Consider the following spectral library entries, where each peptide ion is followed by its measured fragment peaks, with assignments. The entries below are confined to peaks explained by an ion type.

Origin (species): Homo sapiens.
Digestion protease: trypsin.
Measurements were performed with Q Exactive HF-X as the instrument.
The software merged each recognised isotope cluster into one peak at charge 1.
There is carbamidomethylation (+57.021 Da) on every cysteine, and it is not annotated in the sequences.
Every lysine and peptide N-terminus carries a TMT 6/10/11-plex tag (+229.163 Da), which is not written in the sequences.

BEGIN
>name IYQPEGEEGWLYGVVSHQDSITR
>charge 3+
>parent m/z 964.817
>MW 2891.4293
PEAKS
159.0921:1.00 immonium W
634.3782:0.78 b3
1232.6027:0.44 b9
476.2840:0.36 y4
1198.6216:0.36 y11
230.1709:0.36 cleaved tag
943.4623:0.35 y8
1361.6841:0.35 y12
1042.5306:0.27 y9
860.4744:0.25 b5
506.3191:0.22 b2
343.2552:0.22 b1
136.0761:0.21 immonium Y
856.4297:0.20 y7
1046.5389:0.18 b7
110.0715:0.17 immonium H
1418.6829:0.16 b10
175.1194:0.16 y1
1175.5822:0.15 b8
719.3703:0.14 y6
917.4971:0.13 b6
187.0719:0.12 int(EG)
1474.7692:0.12 y13
315.2602:0.10 a1
591.3116:0.10 y5
606.3831:0.09 a3
1390.6882:0.09 a10
244.1087:0.08 int(GW)
413.1678:0.08 int(PEGE)
1141.6003:0.08 y10
284.1253:0.08 int(PEG)
227.1033:0.08 int(PE)
225.0989:0.07 int(SH)
102.0552:0.07 immonium E
216.1138:0.06 int(GW-28)
END
Certainty: 99%

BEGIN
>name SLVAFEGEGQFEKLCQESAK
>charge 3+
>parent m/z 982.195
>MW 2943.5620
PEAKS
230.1708:1.00 cleaved tag
2944.5774:0.83 precursor
430.2872:0.45 b2
529.3558:0.42 b3
600.3932:0.34 b4
317.2029:0.31 b1
376.2765:0.29 y1
534.3461:0.18 y3
2416.2275:0.18 y17
876.5055:0.15 b6
951.4786:0.15 y6
1064.5649:0.14 y7
402.2922:0.14 a2
1421.8221:0.13 y8
747.4619:0.13 b5
2069.0771:0.12 y14
2345.1899:0.10 y16
501.3610:0.09 a3
1697.9292:0.09 y10
447.3138:0.09 y2
663.3890:0.08 y4
120.0810:0.08 immonium F
2515.2925:0.08 y18
289.2080:0.07 a1
1550.8636:0.07 y9
791.4484:0.06 y5
2198.1223:0.06 y15
END
Certainty: 99%

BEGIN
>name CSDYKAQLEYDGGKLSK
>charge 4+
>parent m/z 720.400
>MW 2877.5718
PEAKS
2878.5774:1.00 precursor
230.1710:0.43 cleaved tag
1047.6960:0.31 y6
592.2614:0.15 b3
2287.3354:0.14 y14
1831.8982:0.13 b11
1311.6808:0.10 b7
1553.8092:0.08 b9
1325.7880:0.08 y8
376.2768:0.07 y1
1112.5847:0.05 b5
1183.6195:0.05 b6
463.3092:0.04 y2
576.3942:0.04 y3
136.0761:0.04 immonium Y
1454.8297:0.04 y9
1424.7657:0.04 b8
1567.9117:0.04 y10
390.2018:0.04 b1
1162.7220:0.03 y7
2489.3879:0.03 y16
END
Certainty: 99%

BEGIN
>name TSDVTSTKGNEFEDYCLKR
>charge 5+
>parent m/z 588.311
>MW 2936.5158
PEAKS
533.2783:1.00 b3
230.1709:0.70 cleaved tag
968.5572:0.35 y5
136.0760:0.30 immonium Y
632.3467:0.28 b4
175.1194:0.26 y1
120.0810:0.22 immonium F
1359.6941:0.18 y8
1083.5837:0.17 y6
1212.6263:0.15 y7
733.3959:0.12 b5
102.0552:0.08 immonium E
1659.8042:0.07 y11
END
Certainty: 99%